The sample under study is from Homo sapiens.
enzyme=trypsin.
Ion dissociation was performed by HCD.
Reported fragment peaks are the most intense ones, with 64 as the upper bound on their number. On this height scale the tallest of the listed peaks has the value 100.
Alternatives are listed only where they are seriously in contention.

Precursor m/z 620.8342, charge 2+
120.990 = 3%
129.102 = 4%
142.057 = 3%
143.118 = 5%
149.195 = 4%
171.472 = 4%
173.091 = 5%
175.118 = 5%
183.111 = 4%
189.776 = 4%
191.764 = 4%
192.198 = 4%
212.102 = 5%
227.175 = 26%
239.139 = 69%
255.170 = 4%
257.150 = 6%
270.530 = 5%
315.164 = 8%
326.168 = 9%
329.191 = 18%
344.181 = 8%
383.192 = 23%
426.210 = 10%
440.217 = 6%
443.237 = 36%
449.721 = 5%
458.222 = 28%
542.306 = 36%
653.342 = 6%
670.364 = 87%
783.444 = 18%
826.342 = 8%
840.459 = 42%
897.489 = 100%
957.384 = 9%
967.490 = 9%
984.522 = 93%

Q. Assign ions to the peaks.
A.
y1: 175.118
y3: 329.191
y4: 443.237
y5: 542.306
y6: 670.364
y7: 783.444
y8: 840.459
y9: 897.489
y10: 984.522
b2: 257.150
b3: 344.181
b5: 458.222
y4-17: 426.210
y6-17: 653.342
y10-17: 967.490
b2-18: 239.139
b3-18: 326.168
b4-18: 383.192
b5-18: 440.217
int. LSGG: 315.164

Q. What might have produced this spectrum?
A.
- [Acetyl]-TLSGGIQVNGPR, probability 99%

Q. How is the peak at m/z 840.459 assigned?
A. The ion y8 accounts for m/z 840.459: the last 8 residues (GIQVNGPR), charge 1+.

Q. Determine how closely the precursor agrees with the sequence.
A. The error is -2.7 ppm, given a calculated m/z of 620.8359.

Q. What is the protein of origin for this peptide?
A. Guanylate-binding protein 1 (GBP1, P32455), residues 281 to 292.